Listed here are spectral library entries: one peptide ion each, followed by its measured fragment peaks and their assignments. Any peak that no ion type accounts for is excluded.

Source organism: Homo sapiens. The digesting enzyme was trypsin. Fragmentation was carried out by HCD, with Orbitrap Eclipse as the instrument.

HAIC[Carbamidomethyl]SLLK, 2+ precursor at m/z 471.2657
129.101 463 y1-18
130.085 245 y1-17
133.041 146 Imm-C(cam)
147.112 419 y1
209.101 238 b2
260.196 159 y2
322.186 267 b3
462.258 151 precursor-18(2+)
482.224 144 b4
620.343 999 y5
682.330 135 b6
795.423 104 b7
Probability: 0.95